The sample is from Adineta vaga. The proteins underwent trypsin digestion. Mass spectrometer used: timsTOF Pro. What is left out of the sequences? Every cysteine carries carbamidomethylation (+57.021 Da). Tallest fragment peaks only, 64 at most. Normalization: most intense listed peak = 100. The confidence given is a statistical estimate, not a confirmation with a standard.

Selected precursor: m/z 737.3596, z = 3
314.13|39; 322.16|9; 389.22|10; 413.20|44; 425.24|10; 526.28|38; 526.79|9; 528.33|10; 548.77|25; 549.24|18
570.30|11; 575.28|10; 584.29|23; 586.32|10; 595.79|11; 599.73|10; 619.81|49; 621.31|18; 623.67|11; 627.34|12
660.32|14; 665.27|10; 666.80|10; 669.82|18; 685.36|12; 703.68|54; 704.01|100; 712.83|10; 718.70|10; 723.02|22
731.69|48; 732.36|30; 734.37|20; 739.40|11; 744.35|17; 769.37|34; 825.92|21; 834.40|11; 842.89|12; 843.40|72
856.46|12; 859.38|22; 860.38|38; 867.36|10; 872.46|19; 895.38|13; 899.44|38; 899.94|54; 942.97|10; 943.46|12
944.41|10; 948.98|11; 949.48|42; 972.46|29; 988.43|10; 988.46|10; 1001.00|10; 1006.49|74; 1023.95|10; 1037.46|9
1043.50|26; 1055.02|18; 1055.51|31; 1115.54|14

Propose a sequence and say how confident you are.
TPDVLFQAHSAALDMQFYR [99%]

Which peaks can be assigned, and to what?
y18(3+) 13C at 704.01, y17(2+) at 1006.49, y15(2+) 13C at 899.94, y18(3+) at 703.68, b12(2+) at 619.81, p-NH3(3+) at 731.69, b4 at 413.20, b3 at 314.13, b5 at 526.28, y15(2+) at 899.44, y13(2+) at 769.37, y7 at 972.46, y8 at 1043.50, b10(2+) at 548.77, b11(2+) at 584.29, y6 at 859.38, b8 at 872.46, y11(2+) at 669.82, y18(2+) at 1055.02, y5 at 744.35, y14(2+) at 842.89, y16(2+) at 948.98, int LFQ at 389.22, b11-H2O(2+) at 575.28